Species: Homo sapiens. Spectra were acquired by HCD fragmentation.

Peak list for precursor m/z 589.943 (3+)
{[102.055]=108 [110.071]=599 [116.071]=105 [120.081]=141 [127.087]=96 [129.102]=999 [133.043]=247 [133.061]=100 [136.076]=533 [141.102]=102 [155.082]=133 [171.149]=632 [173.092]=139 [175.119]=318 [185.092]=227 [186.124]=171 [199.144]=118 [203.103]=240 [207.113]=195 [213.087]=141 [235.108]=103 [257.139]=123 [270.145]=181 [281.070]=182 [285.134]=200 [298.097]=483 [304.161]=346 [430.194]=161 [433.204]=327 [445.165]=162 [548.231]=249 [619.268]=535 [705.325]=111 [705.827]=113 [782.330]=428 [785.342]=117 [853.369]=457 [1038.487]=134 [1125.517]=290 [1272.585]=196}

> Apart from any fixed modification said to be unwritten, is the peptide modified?
Yes, it carries carbamidomethylation on C3.

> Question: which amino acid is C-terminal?
It is arginine (R).

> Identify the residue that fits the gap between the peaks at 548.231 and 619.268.
With a residue mass of 71.037, alanine (A) matches the gap of 71.037.

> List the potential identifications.
VVC[Carbamidomethyl]HFSGKAYADEER [0.99]

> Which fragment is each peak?
171.149,a2
110.071,immonium H
619.268,y5
136.076,immonium Y
298.097,internal-C[Carbamidomethyl]H
853.369,y7
782.330,y6
304.161,y2
433.204,y3
175.119,y1
1125.517,y10
548.231,y4
133.043,immonium C(cam)
285.134,internal-HF
1272.585,y11
207.113,internal-FS-CO
186.124,internal-GK
445.165,internal-C[Carbamidomethyl]HF
120.081,immonium F
1038.487,y9
257.139,internal-HF-CO
199.144,b2
785.342,y13(2+)
705.827,y12(2+) 13C
705.325,y12(2+)
102.055,immonium E
235.108,internal-FS

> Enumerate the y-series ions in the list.
y1, y2, y3, y4, y5, y6, y7, y9, y10, y11, y12 and y13.

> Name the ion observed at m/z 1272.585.
The peak at m/z 1272.585 comes from y11, that is, the last 11 residues (FSGKAYADEER), charge 1+.